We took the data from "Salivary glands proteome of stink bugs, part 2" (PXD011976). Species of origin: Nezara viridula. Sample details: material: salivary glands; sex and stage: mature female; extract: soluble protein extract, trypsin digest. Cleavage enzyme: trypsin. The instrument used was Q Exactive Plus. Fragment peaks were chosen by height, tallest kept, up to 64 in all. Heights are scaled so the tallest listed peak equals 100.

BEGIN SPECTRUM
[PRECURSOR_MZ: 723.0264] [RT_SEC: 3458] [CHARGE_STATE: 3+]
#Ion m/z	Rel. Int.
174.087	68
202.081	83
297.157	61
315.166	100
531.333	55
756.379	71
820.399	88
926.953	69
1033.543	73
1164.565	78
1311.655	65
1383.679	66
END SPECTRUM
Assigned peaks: 1033.543: y9; 1311.655: y11 +FM; 820.399: y14²⁺ +EQA; 926.953: y16²⁺ +NV; 202.081: b2 +NS; 315.166: b3 +I; 297.157: b3-H2O; 174.087: a2
Assignment: NSINVEQAFMTMAAEIKNR (confidence 0.90)
Modified residues: none
Theoretical neutral mass: 2166.0562 Da
Matched intensity: 69%
Backbone bonds with an ion: 5 of 18
Protein match: Ras-related protein Rab-1A (NEZAVI_LOCUS4836, A0A9P0EBG1)
Protein positions: 154-172
Taxon: Nezara viridula
Observed mass: 2166.057 Da
Residues the ladder does not order: N1-S2, N4-V5, E6-A8, F9-M10, T11-R19